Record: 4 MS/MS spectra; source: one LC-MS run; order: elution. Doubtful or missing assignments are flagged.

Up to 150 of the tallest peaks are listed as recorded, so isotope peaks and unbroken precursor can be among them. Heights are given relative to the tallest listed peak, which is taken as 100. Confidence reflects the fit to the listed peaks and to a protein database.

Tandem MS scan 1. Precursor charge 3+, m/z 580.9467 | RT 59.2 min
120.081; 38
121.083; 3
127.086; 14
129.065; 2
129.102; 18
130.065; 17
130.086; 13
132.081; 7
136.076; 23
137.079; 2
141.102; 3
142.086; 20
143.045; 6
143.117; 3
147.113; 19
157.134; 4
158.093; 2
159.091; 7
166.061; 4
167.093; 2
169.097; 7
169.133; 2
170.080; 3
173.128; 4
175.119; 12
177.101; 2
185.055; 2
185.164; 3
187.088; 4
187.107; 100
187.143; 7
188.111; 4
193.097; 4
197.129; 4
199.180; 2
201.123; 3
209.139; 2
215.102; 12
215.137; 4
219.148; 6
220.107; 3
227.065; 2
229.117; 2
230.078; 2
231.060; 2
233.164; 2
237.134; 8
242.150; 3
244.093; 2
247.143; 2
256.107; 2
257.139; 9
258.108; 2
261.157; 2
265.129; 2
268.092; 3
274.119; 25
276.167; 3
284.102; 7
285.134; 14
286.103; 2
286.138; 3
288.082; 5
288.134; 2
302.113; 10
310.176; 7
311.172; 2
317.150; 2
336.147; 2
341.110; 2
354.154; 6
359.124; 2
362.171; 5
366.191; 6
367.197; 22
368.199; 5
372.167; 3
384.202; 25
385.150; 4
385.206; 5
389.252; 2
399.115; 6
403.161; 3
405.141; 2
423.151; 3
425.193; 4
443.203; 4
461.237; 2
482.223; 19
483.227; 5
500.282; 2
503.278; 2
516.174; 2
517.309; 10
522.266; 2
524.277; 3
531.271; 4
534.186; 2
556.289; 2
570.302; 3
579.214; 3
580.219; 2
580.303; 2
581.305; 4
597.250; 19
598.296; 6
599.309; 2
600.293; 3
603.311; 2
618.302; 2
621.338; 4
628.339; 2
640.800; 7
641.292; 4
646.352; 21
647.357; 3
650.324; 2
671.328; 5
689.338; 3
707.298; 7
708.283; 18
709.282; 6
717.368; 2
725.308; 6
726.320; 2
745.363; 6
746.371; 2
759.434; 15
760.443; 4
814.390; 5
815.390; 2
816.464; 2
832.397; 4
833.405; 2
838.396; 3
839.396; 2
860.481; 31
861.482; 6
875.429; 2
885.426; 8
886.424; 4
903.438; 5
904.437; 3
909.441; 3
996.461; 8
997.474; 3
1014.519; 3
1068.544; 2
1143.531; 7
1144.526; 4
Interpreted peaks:
147.113 → y1 +K
310.176 → y2 +Y
367.197 → y3 +G
482.223 → y4 +D
597.250 → y5 +N[Deamidated]
725.308 → y6 +Q
838.396 → y7 +I
996.461 → y9 +SA
1143.531 → y10 +F
640.800 → y11 2+ +H
215.102 → b2 +DV
362.171 → b3 +F
461.237 → b4 +V
598.296 → b5 +H
745.363 → b6 +F
832.397 → b7 +S
903.438 → b8 +A
129.102 → y1-H2O
130.086 → y1-NH3
707.298 → y6-H2O
708.283 → y6-NH3
354.154 → y6-H2O 2+
814.390 → b7-H2O
885.426 → b8-H2O
187.107 → a2
570.302 → a5
717.368 → a6
209.139 → internal-VH-CO
219.148 → internal-VF-CO
231.060 → internal-N[Deamidated]D
237.134 → internal-VH
242.150 → internal-IQ
244.093 → internal-QN[Deamidated]
247.143 → internal-VF
257.139 → internal-HF-CO
285.134 → internal-HF
288.082 → internal-N[Deamidated]DG
372.167 → internal-HFS
384.202 → internal-FVH
443.203 → internal-HFSA
531.271 → internal-FVHF
120.081 → immonium F
136.076 → immonium Y
121.083 → immonium F iso1
137.079 → immonium Y iso1
188.111 → a2 iso1
286.138 → internal-HF iso1
368.199 → y3 iso1
385.206 → internal-FVH iso1
483.227 → y4 iso1
709.282 → y6-NH3 iso1
746.371 → b6 iso1
815.390 → b7-H2O iso1
833.405 → b7 iso1
839.396 → y7 iso1
886.424 → b8-H2O iso1
904.437 → b8 iso1
1144.526 → y10 iso1
Ranking:
1. DVFVHFSAIQN[Deamidated]DGYK [near certain]

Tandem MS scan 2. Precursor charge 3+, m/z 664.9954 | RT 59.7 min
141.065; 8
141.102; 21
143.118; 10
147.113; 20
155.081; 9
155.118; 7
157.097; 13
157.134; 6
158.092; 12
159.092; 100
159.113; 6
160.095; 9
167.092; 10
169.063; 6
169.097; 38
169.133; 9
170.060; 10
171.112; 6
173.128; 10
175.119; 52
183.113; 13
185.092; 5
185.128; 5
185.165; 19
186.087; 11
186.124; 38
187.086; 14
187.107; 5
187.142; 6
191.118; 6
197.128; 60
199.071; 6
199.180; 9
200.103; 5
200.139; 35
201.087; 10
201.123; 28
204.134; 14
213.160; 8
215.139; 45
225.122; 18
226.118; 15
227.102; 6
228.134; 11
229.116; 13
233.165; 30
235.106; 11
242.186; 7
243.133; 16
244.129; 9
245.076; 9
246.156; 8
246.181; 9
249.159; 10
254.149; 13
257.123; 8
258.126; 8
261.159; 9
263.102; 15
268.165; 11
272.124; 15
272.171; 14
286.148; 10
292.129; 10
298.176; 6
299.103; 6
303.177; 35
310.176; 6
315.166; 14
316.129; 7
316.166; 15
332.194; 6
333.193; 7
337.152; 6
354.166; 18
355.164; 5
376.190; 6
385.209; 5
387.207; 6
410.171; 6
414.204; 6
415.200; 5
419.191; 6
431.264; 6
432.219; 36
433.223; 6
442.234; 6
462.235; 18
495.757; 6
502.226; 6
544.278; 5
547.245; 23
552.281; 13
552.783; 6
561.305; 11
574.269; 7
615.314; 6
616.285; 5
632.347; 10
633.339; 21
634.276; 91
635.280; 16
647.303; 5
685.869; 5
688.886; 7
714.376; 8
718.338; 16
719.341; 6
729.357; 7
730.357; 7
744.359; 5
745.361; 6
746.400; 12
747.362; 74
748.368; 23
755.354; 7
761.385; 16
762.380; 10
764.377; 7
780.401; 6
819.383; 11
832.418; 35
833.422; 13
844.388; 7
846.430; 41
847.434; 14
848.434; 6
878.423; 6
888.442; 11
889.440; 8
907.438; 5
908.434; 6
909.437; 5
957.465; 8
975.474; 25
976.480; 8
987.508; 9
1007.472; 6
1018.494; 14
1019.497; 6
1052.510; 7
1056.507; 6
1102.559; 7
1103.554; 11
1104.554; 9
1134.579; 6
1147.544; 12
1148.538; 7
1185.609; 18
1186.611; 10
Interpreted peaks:
175.119 → y1 +R
303.177 → y2 +Q
432.219 → y3 +E
547.245 → y4 +D
634.276 → y5 +S
747.362 → y6 +L
846.430 → y7 +V
975.474 → y8 +E
333.193 → b2 +[Carbamidomethyl]-FK
462.235 → b3 +E
561.305 → b4 +V
632.347 → b5 +A
761.385 → b6 +E
832.418 → b7 +A
1018.494 → b8 +W
1147.544 → b9 +E
574.269 → b9 2+
158.092 → y1-NH3
286.148 → y2-NH3
414.204 → y3-H2O
415.200 → y3-NH3
729.357 → y6-H2O
957.465 → y8-H2O
316.166 → b2-NH3
544.278 → b4-NH3
615.314 → b5-NH3
744.359 → b6-NH3
272.124 → internal-AEA
159.092 → immonium W
160.095 → immonium W iso1
433.223 → y3 iso1
635.280 → y5 iso1
748.368 → y6 iso1
833.422 → b7 iso1
847.434 → y7 iso1
848.434 → y7 iso2
976.480 → y8 iso1
1019.497 → b8 iso1
1148.538 → b9 iso1
Ranking:
1. [Carbamidomethyl]-FKEVAEAWEVLSDEQR [toss-up]
2. FK[Carbamidomethyl]EVAEAWEVLSDEQR [long shot]
Too few site-determining ions to place the modification firmly.

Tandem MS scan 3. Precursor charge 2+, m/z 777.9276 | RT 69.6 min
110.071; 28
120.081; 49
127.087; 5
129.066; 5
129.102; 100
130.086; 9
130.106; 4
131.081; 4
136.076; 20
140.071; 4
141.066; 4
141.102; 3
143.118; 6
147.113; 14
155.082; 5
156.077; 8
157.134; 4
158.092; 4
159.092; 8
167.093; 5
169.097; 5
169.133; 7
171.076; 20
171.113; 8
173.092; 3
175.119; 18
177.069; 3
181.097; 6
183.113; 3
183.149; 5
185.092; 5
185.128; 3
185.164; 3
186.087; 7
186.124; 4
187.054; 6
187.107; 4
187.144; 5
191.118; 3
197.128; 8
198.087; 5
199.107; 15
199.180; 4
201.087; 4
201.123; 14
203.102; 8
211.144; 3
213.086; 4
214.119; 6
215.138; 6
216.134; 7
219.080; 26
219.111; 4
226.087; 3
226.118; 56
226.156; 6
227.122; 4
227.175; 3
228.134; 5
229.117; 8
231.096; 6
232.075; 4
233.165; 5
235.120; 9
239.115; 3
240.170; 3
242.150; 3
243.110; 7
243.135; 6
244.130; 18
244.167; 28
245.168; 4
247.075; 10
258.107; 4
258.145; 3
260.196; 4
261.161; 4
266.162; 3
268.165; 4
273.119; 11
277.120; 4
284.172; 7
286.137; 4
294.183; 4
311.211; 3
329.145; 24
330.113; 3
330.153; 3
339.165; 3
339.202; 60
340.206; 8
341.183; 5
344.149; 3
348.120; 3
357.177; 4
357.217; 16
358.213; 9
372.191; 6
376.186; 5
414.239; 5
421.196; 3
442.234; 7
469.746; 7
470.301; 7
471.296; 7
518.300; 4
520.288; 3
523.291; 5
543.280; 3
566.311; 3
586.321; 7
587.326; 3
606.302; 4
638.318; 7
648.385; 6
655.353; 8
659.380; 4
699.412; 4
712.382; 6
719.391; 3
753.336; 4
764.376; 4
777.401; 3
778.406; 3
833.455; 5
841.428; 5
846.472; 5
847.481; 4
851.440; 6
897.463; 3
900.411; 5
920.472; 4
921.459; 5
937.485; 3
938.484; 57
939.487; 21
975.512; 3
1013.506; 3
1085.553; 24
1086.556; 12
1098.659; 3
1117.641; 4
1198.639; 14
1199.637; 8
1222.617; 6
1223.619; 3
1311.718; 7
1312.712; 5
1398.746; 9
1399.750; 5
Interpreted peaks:
175.119 → y1 +R
518.300 → y4 +TLE
655.353 → y5 +H
841.428 → y6 +W
938.484 → y7 +P
469.746 → y7 2+
1085.553 → y8 +F
543.280 → y8 2+
1198.639 → y9 +L
1311.718 → y10 +L
1398.746 → y11 +S
244.130 → b2 +[Carbamidomethyl]-VS
357.217 → b3 +L
470.301 → b4 +L
158.092 → y1-NH3
638.318 → y5-NH3
920.472 → y7-H2O
921.459 → y7-NH3
226.118 → b2-H2O
339.202 → b3-H2O
129.102 → a1
216.134 → a2
183.113 → internal-SL-H2O
187.144 → internal-TL-CO
197.128 → internal-TL-H2O
199.180 → internal-LL-CO
201.123 → internal-SL
215.138 → internal-TL
227.175 → internal-LL
233.165 → internal-LF-CO
239.115 → internal-HT
243.135 → internal-LE
261.161 → internal-LF
358.213 → internal-LFP
421.196 → internal-PWH
471.296 → internal-LLFP
764.376 → internal-PWHTLE
110.071 → immonium H
120.081 → immonium F
159.092 → immonium W
130.106 → a1 iso1
227.122 → b2-H2O iso1
340.206 → b3-H2O iso1
939.487 → y7 iso1
1086.556 → y8 iso1
1199.637 → y9 iso1
1312.712 → y10 iso1
1399.750 → y11 iso1
Ranking:
1. [Carbamidomethyl]-VSLLFPWHTLER [likely]

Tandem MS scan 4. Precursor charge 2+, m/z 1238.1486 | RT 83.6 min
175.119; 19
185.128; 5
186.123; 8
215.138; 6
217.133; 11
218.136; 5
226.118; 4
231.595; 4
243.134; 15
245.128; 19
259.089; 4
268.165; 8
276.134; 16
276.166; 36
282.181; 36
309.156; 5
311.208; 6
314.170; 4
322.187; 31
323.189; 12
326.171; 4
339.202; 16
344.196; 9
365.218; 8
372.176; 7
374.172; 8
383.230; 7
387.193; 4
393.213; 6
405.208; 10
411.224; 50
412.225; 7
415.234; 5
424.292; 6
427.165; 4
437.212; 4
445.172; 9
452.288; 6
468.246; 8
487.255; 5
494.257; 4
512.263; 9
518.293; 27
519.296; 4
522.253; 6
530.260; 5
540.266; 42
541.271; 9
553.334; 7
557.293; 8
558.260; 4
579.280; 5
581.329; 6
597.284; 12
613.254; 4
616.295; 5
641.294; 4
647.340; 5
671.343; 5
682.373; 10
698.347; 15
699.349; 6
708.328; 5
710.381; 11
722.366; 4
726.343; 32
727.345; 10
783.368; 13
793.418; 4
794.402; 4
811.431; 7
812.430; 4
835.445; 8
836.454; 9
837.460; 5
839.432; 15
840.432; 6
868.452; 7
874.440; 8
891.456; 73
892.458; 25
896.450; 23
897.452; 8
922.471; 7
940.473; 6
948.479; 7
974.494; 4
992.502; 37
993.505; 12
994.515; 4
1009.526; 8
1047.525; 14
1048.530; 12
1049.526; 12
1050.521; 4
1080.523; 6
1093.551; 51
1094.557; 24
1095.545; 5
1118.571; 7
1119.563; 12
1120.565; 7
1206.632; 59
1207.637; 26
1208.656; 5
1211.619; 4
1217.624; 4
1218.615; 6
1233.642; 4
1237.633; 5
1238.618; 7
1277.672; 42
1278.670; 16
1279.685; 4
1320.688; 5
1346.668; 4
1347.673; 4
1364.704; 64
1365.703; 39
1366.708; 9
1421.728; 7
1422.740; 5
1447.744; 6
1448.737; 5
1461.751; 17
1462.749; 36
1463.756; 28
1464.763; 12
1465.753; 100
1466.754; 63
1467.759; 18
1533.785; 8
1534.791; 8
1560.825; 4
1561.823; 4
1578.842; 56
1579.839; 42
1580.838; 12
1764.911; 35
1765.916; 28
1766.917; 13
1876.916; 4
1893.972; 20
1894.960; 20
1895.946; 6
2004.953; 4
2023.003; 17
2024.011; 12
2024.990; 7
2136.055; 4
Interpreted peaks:
175.119 → y1 +R
276.166 → y2 +T
405.208 → y3 +E
518.293 → y4 +L
647.340 → y5 +E
794.402 → y6 +F
891.456 → y7 +P
992.502 → y8 +T
1093.551 → y9 +T
1206.632 → y10 +L
1277.672 → y11 +A
1364.704 → y12 +S
1465.753 → y13 +T
1578.842 → y14 +L
1764.911 → y15 +W
1893.972 → y16 +E
2023.003 → y17 +E
268.165 → b3 +GIP
339.202 → b4 +A
452.288 → b5 +L
581.329 → b6 +E
710.381 → b7 +E
896.450 → b8 +W
1009.526 → b9 +L
387.193 → y3-H2O
874.440 → y7-NH3
974.494 → y8-H2O
1347.673 → y12-NH3
1447.744 → y13-H2O
1560.825 → y14-H2O
1876.916 → y16-NH3
1095.545 → y19-NH3 2+
311.208 → a4
424.292 → a5
553.334 → a6
682.373 → a7
868.452 → a8
185.128 → internal-AL
215.138 → internal-LT
217.133 → internal-PF-CO
243.134 → internal-LE
245.128 → internal-PF
282.181 → internal-IPA
314.170 → internal-ALE
372.176 → internal-LEE
374.172 → internal-PFE
411.224 → internal-PALE
445.172 → internal-EEW
487.255 → internal-PFEL
530.260 → internal-EWLT
540.266 → internal-PALEE
616.295 → internal-PFELE
726.343 → internal-PALEEW
412.225 → internal-PALE iso1
519.296 → y4 iso1
541.271 → internal-PALEE iso1
727.345 → internal-PALEEW iso1
892.458 → y7 iso1
897.452 → b8 iso1
993.505 → y8 iso1
994.515 → y8 iso2
1094.557 → y9 iso1
1207.637 → y10 iso1
1278.670 → y11 iso1
1279.685 → y11 iso2
1365.703 → y12 iso1
1366.708 → y12 iso2
1448.737 → y13-H2O iso1
1466.754 → y13 iso1
1467.759 → y13 iso2
1561.823 → y14-H2O iso1
1579.839 → y14 iso1
1580.838 → y14 iso2
1765.916 → y15 iso1
1766.917 → y15 iso2
1894.960 → y16 iso1
2024.011 → y17 iso1
Ranking:
1. GIPALEEWLTSALTTPFELETR via the M+1 peak [near certain]

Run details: Origin (species): Escherichia coli. The proteins were cleaved with trypsin. Acquired on Q Exactive with HCD.